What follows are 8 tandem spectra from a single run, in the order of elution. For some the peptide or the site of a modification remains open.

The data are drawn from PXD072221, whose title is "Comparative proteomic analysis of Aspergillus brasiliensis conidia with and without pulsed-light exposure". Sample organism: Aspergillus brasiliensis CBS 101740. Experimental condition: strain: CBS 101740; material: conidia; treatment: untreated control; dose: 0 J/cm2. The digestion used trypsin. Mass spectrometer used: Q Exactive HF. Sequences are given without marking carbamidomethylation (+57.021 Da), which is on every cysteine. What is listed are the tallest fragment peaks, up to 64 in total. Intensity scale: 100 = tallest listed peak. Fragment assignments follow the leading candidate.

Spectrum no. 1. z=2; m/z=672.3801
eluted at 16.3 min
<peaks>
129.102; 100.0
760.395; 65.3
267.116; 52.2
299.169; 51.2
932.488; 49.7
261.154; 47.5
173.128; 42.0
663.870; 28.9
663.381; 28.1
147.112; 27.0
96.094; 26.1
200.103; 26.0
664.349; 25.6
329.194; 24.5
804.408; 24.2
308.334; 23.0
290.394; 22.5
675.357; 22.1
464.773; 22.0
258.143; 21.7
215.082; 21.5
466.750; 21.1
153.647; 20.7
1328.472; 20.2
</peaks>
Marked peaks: {"y1": 147.112, "y2": 261.154, "y6": 675.357, "y7": 804.408, "y8": 932.488, "y8++": 466.750, "b2": 200.103, "b3": 299.169, "y1-H2O": 129.102, "parent-H2O++": 663.381, "parent-NH3++": 663.870, "int KE": 258.143}
Candidates, best first:
  QAVIKETAIENK	99%
Molecular formula: C58H102N16O20; Monoisotopic mass: 1342.7456 Da; Error: +0.0 ppm; Backbone bonds with an ion: 7 of 11; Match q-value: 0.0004

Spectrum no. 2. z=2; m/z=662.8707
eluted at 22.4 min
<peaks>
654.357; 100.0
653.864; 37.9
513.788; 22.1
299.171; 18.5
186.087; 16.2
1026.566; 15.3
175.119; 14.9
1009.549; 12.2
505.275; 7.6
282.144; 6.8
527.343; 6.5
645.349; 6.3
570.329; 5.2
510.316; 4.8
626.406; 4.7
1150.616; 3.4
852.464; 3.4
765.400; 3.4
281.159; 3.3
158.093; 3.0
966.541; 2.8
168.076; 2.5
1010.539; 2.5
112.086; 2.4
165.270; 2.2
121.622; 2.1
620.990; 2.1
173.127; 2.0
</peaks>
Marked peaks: {"y1": 175.119, "y4": 527.343, "y5": 626.406, "y9": 1026.566, "y9++": 513.788, "y10++": 570.329, "b2": 186.087, "b3": 299.171, "b11": 1150.616, "y4-NH3": 510.316, "y9-NH3": 1009.549, "y9-NH3++": 505.275, "b2-H2O": 168.076, "b3-H2O": 281.159, "b3-NH3": 282.144, "a2": 158.093, "parent-H2O++": 653.864, "parent-NH3++": 654.357, "immonium R-NH3": 112.086}
Candidates, best first:
  QGLPSSEVPVRR	90%
Molecular formula: C56H97N19O18; Monoisotopic mass: 1323.7259 Da; Error: +0.7 ppm; Backbone bonds with an ion: 5 of 11; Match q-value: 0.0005

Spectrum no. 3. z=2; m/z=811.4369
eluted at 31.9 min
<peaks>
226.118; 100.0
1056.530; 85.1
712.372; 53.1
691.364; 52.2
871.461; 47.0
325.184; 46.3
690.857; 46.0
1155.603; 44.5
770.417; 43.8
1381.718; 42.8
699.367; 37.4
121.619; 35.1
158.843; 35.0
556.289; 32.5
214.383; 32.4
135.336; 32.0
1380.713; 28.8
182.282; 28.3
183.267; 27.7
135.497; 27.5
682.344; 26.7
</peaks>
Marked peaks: {"y7": 699.367, "y8": 770.417, "y9": 871.461, "y11": 1056.530, "y12": 1155.603, "y14": 1380.713, "y14++": 690.857, "y7-NH3": 682.344, "int PQV": 325.184, "y14++ isotope": 691.364, "y14 isotope": 1381.718}
Candidates, best first:
  IQPQVGQTAPEVAGAR	90%
Molecular formula: C69H116N22O23; Monoisotopic mass: 1620.8584 Da; Error: +0.5 ppm; Backbone bonds with an ion: 6 of 15; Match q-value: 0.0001

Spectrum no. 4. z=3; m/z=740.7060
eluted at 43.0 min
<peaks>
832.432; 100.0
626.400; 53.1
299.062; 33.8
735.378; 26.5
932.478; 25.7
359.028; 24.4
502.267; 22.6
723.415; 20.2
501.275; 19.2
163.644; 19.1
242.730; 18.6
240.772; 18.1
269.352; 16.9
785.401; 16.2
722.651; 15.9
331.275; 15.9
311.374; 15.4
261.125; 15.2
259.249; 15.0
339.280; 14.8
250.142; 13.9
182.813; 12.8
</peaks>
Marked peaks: {"y5": 501.275, "y7": 735.378, "y8": 832.432, "b7": 785.401, "b8": 932.478, "b9++": 502.267}
Candidates, best first:
  KTQQLDAFAADQAPYAPASAR	90%
Molecular formula: C97H150N28O32; Monoisotopic mass: 2219.0971 Da; Error: -0.4 ppm; Backbone bonds with an ion: 6 of 20; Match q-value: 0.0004

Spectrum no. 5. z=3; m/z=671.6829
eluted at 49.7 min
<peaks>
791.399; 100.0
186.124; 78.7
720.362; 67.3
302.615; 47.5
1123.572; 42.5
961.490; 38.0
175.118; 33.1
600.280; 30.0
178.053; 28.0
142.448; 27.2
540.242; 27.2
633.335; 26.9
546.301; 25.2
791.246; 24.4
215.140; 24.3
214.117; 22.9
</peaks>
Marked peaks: {"y1": 175.118, "y5": 546.301, "y6": 633.335, "y7": 720.362, "y8": 791.399, "y10": 961.490, "b2": 214.117, "b11": 1123.572, "a2": 186.124}
Candidates, best first:
  NVTDVSHTVVAVASSSNVAR	90%
Molecular formula: C83H141N27O31; Monoisotopic mass: 2012.0287 Da; Error: -0.9 ppm; Backbone bonds with an ion: 8 of 19; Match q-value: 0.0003

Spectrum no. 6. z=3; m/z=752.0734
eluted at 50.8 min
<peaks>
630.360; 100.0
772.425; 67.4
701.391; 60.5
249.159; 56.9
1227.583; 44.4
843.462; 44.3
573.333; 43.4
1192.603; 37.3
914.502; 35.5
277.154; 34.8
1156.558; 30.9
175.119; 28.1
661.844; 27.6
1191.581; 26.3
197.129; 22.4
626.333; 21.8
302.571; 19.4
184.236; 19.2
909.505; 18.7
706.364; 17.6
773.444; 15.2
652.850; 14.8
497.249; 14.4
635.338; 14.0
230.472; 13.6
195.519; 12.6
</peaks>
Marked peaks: {"y1": 175.119, "y5": 573.333, "y6": 630.360, "y7": 701.391, "y8": 772.425, "y9": 843.462, "y10": 914.502, "b12++": 635.338, "b14++": 706.364, "b12-H2O++": 626.333, "b13-H2O++": 661.844}
Candidates, best first:
  KIPELNTETAATAAAAAGPSTLR	90%
Molecular formula: C96H164N28O34; Monoisotopic mass: 2253.1965 Da; Error: +0.8 ppm; Backbone bonds with an ion: 8 of 22; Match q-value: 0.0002

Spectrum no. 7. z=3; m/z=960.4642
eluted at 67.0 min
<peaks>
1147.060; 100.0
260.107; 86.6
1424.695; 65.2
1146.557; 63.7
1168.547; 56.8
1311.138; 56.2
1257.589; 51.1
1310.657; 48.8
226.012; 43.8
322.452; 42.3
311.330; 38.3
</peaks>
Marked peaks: {"y10": 1168.547, "y12": 1424.695, "y20++": 1146.557, "y23++": 1310.657, "b2": 260.107, "y20++ isotope": 1147.060}
Candidates, best first:
  MQVDNPQETVEAIKQGEIDESLYSR	60%

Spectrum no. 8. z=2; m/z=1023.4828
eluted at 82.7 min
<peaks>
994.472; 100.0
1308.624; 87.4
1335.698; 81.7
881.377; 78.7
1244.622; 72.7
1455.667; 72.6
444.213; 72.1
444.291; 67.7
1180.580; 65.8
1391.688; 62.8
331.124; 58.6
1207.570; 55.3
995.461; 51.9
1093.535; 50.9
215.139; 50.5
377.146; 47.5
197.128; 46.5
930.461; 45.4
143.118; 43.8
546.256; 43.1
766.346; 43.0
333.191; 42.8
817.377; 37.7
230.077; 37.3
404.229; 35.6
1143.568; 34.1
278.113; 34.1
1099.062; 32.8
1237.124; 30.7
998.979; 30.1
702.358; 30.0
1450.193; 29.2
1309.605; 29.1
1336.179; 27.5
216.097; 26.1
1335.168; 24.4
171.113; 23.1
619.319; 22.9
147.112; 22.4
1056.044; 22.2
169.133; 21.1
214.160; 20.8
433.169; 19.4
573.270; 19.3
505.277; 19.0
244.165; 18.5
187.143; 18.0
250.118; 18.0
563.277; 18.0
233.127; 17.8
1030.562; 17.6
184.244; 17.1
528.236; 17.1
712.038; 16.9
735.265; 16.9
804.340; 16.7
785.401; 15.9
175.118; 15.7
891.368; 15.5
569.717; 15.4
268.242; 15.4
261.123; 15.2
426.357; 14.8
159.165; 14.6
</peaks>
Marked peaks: {"y1": 147.112, "y2": 333.191, "y3": 404.229, "y4": 505.277, "y5": 619.319, "y6": 766.346, "y7": 881.377, "y8": 994.472, "y9": 1093.535, "y10": 1207.570, "y11": 1308.624, "b2": 215.139, "b4": 444.213, "y6-CH4SO": 702.358, "y8-CH4SO": 930.461, "y11-CH4SO": 1244.622, "y12-CH4SO": 1391.688, "b2-H2O": 197.128, "b5-H2O": 573.270, "a2": 187.143, "int TND": 331.124, "int NDF": 377.146}
Candidates, best first:
  LTNDFFTNVLDM[Oxidation]NTAWK	99%
Molecular formula: C92H136N22O29S; Monoisotopic mass: 2044.9564 Da; Error: -2.6 ppm; Backbone bonds with an ion: 13 of 16; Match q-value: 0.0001